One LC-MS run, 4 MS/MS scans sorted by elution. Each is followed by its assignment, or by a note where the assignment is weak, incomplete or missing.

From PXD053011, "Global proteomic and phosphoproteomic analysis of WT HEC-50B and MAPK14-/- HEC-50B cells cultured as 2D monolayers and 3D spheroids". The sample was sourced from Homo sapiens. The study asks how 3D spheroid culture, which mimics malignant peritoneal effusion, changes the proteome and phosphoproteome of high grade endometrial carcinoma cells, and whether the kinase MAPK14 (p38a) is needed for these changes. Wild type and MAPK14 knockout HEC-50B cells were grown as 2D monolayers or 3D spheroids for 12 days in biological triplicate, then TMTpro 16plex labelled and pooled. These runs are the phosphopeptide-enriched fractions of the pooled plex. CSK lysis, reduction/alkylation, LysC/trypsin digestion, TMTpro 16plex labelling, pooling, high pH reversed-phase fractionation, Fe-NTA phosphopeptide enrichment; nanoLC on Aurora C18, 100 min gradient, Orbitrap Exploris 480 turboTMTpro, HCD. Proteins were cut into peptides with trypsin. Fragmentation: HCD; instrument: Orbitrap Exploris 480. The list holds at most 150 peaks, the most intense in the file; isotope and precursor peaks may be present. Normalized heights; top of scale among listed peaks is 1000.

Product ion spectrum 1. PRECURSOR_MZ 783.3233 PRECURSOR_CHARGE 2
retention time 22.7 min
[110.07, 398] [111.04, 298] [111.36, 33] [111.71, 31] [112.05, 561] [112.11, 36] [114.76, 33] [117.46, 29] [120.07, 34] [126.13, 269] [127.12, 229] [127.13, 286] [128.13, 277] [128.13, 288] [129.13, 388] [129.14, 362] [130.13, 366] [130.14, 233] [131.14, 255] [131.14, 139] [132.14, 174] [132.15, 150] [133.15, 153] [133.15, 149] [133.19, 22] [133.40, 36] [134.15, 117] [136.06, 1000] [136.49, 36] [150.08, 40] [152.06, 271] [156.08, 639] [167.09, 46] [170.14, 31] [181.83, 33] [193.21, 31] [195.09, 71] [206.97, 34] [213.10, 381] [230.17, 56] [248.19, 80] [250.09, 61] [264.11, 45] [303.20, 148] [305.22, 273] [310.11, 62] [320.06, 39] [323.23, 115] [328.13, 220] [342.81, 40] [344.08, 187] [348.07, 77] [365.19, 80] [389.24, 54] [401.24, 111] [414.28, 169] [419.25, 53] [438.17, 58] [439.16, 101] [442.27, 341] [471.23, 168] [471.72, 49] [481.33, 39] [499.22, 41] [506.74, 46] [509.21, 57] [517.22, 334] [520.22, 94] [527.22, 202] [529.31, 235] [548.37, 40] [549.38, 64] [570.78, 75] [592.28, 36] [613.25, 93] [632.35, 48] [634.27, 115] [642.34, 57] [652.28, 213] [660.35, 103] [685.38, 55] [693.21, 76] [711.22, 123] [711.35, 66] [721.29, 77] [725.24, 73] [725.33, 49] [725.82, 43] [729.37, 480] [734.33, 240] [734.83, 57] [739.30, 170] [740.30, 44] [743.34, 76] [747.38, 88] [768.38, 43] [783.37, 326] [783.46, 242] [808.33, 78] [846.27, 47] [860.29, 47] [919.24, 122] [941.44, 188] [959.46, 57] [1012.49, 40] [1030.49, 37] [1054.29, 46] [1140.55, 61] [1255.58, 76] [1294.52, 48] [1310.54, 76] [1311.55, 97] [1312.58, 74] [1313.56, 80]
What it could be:
1. [+304.2071]-HSMS[+79.9663]PDAQDGH (prob. 99%)
PTMs: a TMTpro tag on the N-terminus and phosphorylation on S4
Share of listed intensity explained: 57%
Backbone bonds with an ion: 8 of 10
Measured neutral mass: 1564.632 Da
Fragment ions:
  110.07 imm. H
  126.13 tag reporter
  127.12 tag reporter
  127.13 tag reporter
  128.13 tag reporter
  128.13 tag reporter
  129.13 tag reporter
  129.14 tag reporter
  130.13 tag reporter
  130.14 tag reporter
  131.14 tag reporter
  131.14 tag reporter
  132.14 tag reporter
  132.15 tag reporter
  133.15 tag reporter
  133.15 tag reporter
  134.15 tag reporter
  156.08 y1
  195.09 y2-H2O
  213.10 y2
  305.22 tag ion
  310.11 y3-H2O
  328.13 y3
  414.28 a1
  438.17 y4-H2O
  439.16 y4-NH3
  442.27 b1
  471.23 b6-H3PO4++
  506.74 b7-H3PO4++
  509.21 y5-H2O
  520.22 b6++
  527.22 y5
  529.31 b2
  570.78 b8-H3PO4++
  632.35 a3
  642.34 b3-H2O
  660.35 b3
  721.29 y7-H2O
  729.37 b4-H3PO4
  734.33 prec-H3PO4++
  734.83 prec-H3PO4++ M+1
  739.30 y7
  740.30 y7 M+1
  808.33 y8-H3PO4
  941.44 b6-H3PO4
  1012.49 b7-H3PO4
  1255.58 b9-H3PO4

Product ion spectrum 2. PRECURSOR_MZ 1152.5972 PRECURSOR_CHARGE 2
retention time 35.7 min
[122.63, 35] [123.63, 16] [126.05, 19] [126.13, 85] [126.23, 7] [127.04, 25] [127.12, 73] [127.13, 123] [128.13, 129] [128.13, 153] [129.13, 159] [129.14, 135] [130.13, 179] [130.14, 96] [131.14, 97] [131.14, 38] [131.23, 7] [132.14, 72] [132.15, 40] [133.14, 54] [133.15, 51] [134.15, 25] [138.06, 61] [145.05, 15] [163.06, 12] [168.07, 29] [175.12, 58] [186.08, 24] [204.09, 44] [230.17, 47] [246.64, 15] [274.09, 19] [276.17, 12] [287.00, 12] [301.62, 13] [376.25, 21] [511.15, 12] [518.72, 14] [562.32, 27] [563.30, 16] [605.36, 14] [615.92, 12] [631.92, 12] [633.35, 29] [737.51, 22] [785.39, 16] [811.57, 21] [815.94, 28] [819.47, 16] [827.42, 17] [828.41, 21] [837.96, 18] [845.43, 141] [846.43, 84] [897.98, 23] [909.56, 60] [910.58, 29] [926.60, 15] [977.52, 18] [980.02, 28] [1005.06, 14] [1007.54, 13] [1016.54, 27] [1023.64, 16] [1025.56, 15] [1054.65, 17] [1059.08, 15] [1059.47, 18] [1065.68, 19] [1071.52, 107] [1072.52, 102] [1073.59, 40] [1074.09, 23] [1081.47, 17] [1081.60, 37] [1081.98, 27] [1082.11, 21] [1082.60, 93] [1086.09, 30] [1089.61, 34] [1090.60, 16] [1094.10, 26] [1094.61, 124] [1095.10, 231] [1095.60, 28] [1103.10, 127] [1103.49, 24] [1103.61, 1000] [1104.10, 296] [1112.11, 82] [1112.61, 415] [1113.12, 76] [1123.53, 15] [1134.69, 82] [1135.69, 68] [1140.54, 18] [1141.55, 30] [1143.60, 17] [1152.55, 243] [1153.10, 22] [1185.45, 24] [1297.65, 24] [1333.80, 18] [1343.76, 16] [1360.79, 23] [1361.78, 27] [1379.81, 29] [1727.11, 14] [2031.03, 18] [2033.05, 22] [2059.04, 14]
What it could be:
1. [+304.2071]-K[+304.2071]GDRS[+79.9663]PEPGQTWTR isolated at M+1 (prob. 99%)
PTMs: a TMTpro tag on the N-terminus, a TMTpro tag on K1 and phosphorylation on S5
Share of listed intensity explained: 59%
Backbone bonds with an ion: 8 of 13
Measured neutral mass: 2303.180 Da (M+1 peak)
Fragment ions:
  126.13 tag reporter
  127.12 tag reporter
  127.13 tag reporter
  128.13 tag reporter
  128.13 tag reporter
  129.13 tag reporter
  129.14 tag reporter
  130.13 tag reporter
  130.14 tag reporter
  131.14 tag reporter
  131.14 tag reporter
  132.14 tag reporter
  132.15 tag reporter
  133.14 tag reporter
  133.15 tag reporter
  134.15 tag reporter
  175.12 y1
  276.17 y2
  563.30 y4
  737.51 b1
  827.42 y7-H2O
  828.41 y7-NH3
  845.43 y7
  846.43 y7 M+1
  909.56 b3
  1065.68 b4
  1071.52 y9
  1072.52 y9 M+1
  1103.10 prec-H3PO4++
  1103.61 prec-H3PO4++ M+1
  1104.10 prec-H3PO4++ M+2
  1134.69 b5-H3PO4
  1135.69 b5-H3PO4 M+1
  1140.54 y10-H3PO4
  1141.55 y10-H3PO4 M+1
  1143.60 prec-NH3++
  1360.79 b7-H3PO4
  1361.78 b7-H3PO4 M+1

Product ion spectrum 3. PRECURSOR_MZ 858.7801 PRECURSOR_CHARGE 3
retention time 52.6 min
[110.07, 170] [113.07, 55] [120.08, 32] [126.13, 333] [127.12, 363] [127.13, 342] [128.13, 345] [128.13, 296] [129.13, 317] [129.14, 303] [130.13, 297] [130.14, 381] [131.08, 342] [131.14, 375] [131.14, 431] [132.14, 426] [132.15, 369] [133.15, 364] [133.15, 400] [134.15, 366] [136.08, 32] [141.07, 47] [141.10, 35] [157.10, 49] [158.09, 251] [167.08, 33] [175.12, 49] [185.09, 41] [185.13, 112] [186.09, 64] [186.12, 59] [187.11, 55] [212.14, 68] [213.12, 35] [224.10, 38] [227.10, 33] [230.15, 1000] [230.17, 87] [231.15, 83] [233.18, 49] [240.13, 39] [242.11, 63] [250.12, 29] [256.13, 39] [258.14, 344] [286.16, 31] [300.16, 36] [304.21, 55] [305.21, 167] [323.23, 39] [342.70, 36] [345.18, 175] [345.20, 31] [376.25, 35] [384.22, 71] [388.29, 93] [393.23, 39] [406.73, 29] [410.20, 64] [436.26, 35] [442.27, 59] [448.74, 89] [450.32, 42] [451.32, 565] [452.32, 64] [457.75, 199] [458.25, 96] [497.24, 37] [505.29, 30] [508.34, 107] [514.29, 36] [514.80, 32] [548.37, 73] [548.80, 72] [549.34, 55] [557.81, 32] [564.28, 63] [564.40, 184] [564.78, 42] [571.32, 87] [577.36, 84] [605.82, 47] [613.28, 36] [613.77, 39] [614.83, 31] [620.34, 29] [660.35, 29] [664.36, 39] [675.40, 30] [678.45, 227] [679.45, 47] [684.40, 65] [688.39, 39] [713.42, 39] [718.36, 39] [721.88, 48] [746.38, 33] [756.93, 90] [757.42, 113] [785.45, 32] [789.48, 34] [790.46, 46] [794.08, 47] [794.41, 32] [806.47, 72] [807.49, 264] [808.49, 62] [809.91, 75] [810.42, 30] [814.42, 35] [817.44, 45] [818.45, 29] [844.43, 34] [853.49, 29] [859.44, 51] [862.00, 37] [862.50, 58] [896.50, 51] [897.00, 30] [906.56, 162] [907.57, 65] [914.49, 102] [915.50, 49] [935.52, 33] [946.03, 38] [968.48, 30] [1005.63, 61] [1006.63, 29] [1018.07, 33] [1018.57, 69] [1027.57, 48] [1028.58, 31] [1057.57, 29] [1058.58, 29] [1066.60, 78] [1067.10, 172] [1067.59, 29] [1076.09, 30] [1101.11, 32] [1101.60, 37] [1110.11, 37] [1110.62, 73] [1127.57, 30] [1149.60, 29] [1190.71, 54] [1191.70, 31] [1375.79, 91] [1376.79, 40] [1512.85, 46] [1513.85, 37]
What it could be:
1. [+304.2071]-HELTEISNVDVETQS[+79.9663]GK[+304.2071] (prob. 80%)
2. [+304.2071]-HELTEISNVDVET[+79.9663]QSGK[+304.2071] (prob. 10%)
The doubt is over which residue is modified.
Measured neutral mass: 2573.318 Da
Fragment ions for the first candidate:
  110.07 imm. H
  126.13 tag reporter
  127.12 tag reporter
  127.13 tag reporter
  128.13 tag reporter
  128.13 tag reporter
  129.13 tag reporter
  129.14 tag reporter
  130.13 tag reporter
  130.14 tag reporter
  131.14 tag reporter
  131.14 tag reporter
  132.14 tag reporter
  132.15 tag reporter
  133.15 tag reporter
  133.15 tag reporter
  134.15 tag reporter
  286.16 b2++
  305.21 tag ion
  342.70 b3++
  384.22 b4-H2O++
  393.23 b4++
  442.27 b1
  448.74 b5-H2O++
  451.32 y1
  452.32 y1 M+1
  457.75 b5++
  458.25 b5++ M+1
  505.29 b6-H2O++
  508.34 y2
  514.29 b6++
  514.80 b6++ M+1
  548.80 b7-H2O++
  557.81 b7++
  571.32 b2
  577.36 y3-H3PO4
  605.82 b8-H2O++
  614.83 b8++
  664.36 b9++
  684.40 b3
  721.88 b10++
  785.45 b4
  806.47 y5-H3PO4
  914.49 b5
  915.50 b5 M+1
  935.52 y6-H3PO4
  1027.57 b6
  1028.58 b6 M+1
  1149.60 y8-H3PO4

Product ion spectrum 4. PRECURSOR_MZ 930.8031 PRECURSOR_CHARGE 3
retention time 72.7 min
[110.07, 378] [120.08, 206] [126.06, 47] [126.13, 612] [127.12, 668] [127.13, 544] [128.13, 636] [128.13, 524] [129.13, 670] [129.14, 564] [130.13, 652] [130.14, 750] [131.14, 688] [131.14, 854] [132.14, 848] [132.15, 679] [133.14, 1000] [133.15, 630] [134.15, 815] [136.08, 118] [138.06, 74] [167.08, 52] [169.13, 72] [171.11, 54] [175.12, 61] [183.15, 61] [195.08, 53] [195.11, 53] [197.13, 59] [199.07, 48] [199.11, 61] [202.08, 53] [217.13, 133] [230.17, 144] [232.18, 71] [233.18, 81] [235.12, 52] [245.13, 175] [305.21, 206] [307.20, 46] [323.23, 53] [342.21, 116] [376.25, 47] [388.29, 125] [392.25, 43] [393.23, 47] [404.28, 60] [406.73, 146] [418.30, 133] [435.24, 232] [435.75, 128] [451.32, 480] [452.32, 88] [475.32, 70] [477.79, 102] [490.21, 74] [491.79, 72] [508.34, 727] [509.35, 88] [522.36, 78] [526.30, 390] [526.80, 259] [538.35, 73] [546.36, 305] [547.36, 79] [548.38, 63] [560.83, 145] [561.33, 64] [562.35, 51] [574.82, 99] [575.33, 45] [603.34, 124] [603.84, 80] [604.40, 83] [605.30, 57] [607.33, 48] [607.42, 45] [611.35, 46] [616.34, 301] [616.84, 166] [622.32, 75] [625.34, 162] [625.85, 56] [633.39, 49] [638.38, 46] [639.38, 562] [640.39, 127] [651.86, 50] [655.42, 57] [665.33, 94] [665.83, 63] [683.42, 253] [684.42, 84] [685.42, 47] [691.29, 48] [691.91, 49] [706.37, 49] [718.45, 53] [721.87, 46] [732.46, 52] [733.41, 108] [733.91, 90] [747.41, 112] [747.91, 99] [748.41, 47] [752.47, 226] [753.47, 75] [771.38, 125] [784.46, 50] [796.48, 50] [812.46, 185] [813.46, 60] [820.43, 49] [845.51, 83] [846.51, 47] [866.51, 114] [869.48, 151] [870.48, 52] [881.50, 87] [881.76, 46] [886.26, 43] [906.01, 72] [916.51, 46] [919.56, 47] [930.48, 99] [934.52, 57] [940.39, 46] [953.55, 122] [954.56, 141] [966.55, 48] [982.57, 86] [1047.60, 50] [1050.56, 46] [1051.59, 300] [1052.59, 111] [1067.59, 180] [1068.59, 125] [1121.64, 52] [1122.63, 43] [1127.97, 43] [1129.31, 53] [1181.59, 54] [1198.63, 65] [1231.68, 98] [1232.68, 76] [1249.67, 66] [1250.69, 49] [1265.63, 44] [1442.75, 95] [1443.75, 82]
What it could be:
1. [+304.2071]-LGAHEGLS[+79.9663]PTPFMNSNLMGK[+304.2071] isolated at M+1 (prob. 99%)
PTMs: a TMTpro tag on the N-terminus, phosphorylation on S8 and a TMTpro tag on K20
Share of listed intensity explained: 79%
Backbone bonds with an ion: 16 of 19
Measured neutral mass: 2789.387 Da (M+1 peak)
Fragment ions:
  110.07 imm. H
  120.08 imm. F
  126.13 tag reporter
  127.12 tag reporter
  127.13 tag reporter
  128.13 tag reporter
  128.13 tag reporter
  129.13 tag reporter
  129.14 tag reporter
  130.13 tag reporter
  130.14 tag reporter
  131.14 tag reporter
  131.14 tag reporter
  132.14 tag reporter
  132.15 tag reporter
  133.14 tag reporter
  133.15 tag reporter
  134.15 tag reporter
  171.11 int GL
  199.11 int PT
  202.08 int NS
  217.13 int PF-CO
  245.13 int PF
  305.21 tag ion
  342.21 b4++
  406.73 b5++
  418.30 b1
  435.24 b6++
  435.75 b6++ M+1
  451.32 y1
  452.32 y1 M+1
  475.32 b2
  490.21 int PFMN
  491.79 b7++
  508.34 y2
  509.35 y2 M+1
  526.30 b8-H3PO4++
  526.80 b8-H3PO4++ M+1
  546.36 b3
  547.36 b3 M+1
  574.82 b9-H3PO4++
  575.33 b9-H3PO4++ M+1
  625.34 b10-H3PO4++
  639.38 y3
  640.39 y3 M+1
  655.42 a4
  665.33 b10-H2O++
  665.83 b10-H2O++ M+1
  683.42 b4
  684.42 b4 M+1
  685.42 b4 M+2
  691.29 int PFMNSN
  721.87 y10++
  747.41 b12-H3PO4++
  747.91 b12-H3PO4++ M+1
  748.41 b12-H3PO4++ M+2
  752.47 y4
  753.47 y4 M+1
  784.46 a5
  812.46 b5
  866.51 y5
  869.48 b6
  870.48 b6 M+1
  930.48 prec+++
  953.55 y6
  982.57 b7
  1050.56 y7-NH3
  1051.59 b8-H3PO4
  1052.59 b8-H3PO4 M+1
  1067.59 y7
  1068.59 y7 M+1
  1181.59 y8-NH3
  1198.63 y8
  1442.75 y10
  1443.75 y10 M+1